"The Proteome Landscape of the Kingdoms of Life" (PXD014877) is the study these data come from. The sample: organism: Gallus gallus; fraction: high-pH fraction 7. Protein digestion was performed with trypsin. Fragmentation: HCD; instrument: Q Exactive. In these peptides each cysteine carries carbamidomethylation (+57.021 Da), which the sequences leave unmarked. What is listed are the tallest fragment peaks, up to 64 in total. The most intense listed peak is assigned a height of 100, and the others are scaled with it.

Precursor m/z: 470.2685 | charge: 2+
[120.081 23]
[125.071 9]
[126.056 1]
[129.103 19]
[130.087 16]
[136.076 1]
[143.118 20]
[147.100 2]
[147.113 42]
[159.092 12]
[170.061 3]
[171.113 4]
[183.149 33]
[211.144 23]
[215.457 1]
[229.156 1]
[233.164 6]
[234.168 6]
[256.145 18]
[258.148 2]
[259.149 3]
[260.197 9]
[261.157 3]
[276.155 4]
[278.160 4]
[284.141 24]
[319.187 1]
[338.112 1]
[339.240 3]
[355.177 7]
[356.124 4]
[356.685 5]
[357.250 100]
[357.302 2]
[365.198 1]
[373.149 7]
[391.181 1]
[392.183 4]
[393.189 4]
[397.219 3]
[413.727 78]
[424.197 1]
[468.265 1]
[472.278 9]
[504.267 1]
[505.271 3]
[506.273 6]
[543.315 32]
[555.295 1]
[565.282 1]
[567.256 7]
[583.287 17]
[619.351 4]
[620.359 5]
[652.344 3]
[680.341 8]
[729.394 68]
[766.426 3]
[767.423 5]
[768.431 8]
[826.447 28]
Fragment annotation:
147.113,y1
260.197,y2
357.250,y3
472.278,y4
543.315,y5
729.394,y6
365.198,y6++
826.447,y7
413.727,y7++
211.144,b2
468.265,b4
583.287,b5
680.341,b6
129.103,y1-H2O
130.087,y1-NH3
339.240,y3-H2O
356.685,y6-NH3++
565.282,b5-H2O
183.149,a2
555.295,a5
652.344,a6
256.145,internal-PW-CO
284.141,internal-PW
355.177,internal-PWA
373.149,internal-WAD
567.256,internal-PWADP
159.092,imm W
Candidate: LPWADPLK (99%)
Mods: none | Intensity explained: 79% | Source protein: THUMP domain containing 3 (THUMPD3, A0A1L1RRY6) | Protein positions: 108-115 | Measured neutral mass: 938.522 Da | Order not fixed by the main ion series: none